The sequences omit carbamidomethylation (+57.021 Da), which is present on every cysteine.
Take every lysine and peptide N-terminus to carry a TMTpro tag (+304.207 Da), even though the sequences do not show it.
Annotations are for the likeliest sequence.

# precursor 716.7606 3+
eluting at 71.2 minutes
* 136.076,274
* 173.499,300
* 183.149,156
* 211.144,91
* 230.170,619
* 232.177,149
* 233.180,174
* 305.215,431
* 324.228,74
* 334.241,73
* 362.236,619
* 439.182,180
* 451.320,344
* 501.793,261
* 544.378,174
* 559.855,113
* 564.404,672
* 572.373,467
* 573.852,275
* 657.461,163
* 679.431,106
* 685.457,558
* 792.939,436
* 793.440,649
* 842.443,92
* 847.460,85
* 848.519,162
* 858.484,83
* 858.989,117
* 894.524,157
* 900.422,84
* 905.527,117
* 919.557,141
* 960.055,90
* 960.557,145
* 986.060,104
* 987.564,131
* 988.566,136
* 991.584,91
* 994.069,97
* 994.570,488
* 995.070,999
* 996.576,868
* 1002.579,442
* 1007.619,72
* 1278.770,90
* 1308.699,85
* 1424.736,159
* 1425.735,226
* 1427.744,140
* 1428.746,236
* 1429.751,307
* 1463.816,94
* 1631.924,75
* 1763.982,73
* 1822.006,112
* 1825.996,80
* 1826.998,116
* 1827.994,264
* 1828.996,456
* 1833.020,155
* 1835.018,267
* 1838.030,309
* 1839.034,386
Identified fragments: {"immonium Y": 136.08, "whole tag": 305.22, "internal-PLL": 324.23, "a_1": 334.24, "b_1": 362.24, "internal-PPED": 439.18, "y_1": 451.32, "y_6^2": 501.79, "a_3": 544.38, "y_2": 564.40, "b_3": 572.37, "b_8^2": 573.85, "a_4": 657.46, "y_3": 679.43, "b_4": 685.46, "b_12^2": 792.94, "b_12^2+i": 793.44, "b_5": 848.52, "y_5": 905.53, "b_6": 919.56, "y_6": 1002.58, "y_10": 1463.82}
Best candidate: GPLLYAARPPEDLK (almost certain, 99%)
Elemental formula: C87[13C]14H164N20[15N]4O26; Calculated monoisotopic mass: 2147.2600 Da; Mass error: +0.0 ppm; Protein: Leucine rich repeat containing 47 (Lrrc47, F1LT49); Taxon: Rattus norvegicus; Observed mass: 2147.260 Da; Residues the ladder does not order: P2-L3, A7-R8, P10-E11

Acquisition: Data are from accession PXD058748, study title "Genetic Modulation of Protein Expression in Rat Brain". The sample comes from Rattus norvegicus. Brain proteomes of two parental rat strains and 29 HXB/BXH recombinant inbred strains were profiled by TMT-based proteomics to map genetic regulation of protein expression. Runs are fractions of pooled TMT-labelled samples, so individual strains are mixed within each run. Sample details: material: whole brain. Proteolysis: trypsin. These are HCD spectra acquired on Orbitrap Fusion.